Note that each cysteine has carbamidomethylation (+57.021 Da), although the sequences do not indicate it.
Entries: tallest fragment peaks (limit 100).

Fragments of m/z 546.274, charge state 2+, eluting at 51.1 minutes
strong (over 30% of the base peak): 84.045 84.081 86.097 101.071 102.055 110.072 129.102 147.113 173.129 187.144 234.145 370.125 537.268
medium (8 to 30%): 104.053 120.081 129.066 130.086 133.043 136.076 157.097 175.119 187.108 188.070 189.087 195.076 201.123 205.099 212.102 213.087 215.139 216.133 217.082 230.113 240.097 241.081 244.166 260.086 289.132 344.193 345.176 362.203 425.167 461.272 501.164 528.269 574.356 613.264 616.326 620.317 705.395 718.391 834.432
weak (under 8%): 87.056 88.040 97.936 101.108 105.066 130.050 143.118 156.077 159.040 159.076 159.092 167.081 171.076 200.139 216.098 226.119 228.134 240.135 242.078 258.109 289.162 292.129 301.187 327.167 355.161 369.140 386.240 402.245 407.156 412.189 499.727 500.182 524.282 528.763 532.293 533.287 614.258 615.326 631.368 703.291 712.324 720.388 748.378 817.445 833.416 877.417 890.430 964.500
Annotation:
147.113	y1
234.145	y2
362.203	y3
461.272	y4
574.356	y5
705.395	y6
834.432	y7
258.109	b2
129.102	y1-18
130.086	y1-17
216.133	y2-18
344.193	y3-18
345.176	y3-17
240.097	b2-18
241.081	b2-17
369.140	b3-18
370.125	b3-17
500.182	b4-18
501.164	b4-17
613.264	b5-18
101.071	a1
230.113	a2
537.268	prec-18^2
84.045	imm E-18
84.081	imm K-17
86.097	imm L/I
101.108	imm K
102.055	imm E
104.053	imm M
Best hit: QEEMLVQSK
How sure: 0.99
Not ruled out: n/a
Calculated monoisotopic mass: 1090.5329 Da | Explained intensity: 54% | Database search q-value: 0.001 | Species: Nematostella vectensis | Precursor neutral mass: 1090.533 Da | Residues the ladder does not order: Q1-E2

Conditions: Origin (species): Nematostella vectensis. enzyme=trypsin. The instrument in this experiment was Q Exactive; ions were fragmented by HCD.